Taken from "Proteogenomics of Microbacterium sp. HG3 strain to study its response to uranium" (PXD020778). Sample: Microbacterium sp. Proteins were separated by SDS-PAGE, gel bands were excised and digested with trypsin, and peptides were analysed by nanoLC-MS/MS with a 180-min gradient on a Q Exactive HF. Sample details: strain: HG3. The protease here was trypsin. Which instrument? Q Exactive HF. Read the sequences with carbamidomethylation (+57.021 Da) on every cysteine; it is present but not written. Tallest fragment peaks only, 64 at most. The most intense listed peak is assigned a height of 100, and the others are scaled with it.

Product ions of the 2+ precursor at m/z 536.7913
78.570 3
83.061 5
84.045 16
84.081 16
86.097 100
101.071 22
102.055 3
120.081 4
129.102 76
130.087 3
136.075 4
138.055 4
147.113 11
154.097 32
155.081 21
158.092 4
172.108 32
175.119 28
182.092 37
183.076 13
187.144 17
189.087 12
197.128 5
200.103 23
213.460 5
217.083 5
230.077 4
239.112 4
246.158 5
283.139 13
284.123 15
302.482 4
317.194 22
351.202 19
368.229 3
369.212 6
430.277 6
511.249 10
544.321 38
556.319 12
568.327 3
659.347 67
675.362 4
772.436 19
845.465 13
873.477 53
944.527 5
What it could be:
- QATIDNLAAR | 99%
Modified residues: none
Formula: C44H77N15O16
Calculated mass: 1071.5673 Da
Precursor error: +0.7 ppm
Bonds covered: 9 of 9
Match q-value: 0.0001
From protein: Carbamoyl phosphate synthase small chain (carA, A0A4Y4B5E5)
Protein positions: 205-214
Precursor neutral mass: 1071.568 Da
What each peak is:
immonium Q-NH3 84.045
immonium L/I 86.097
a1 101.071
y1-NH3 158.092
a2 172.108
y1 175.119
b2-H2O 182.092
b2-NH3 183.076
b2 200.103
internal DN 230.077
y2 246.158
b3-H2O 283.139
b3-NH3 284.123
y3 317.194
y4 430.277
b5-H2O 511.249
y5 544.321
y6 659.347
y7 772.436
y8 873.477
y9 944.527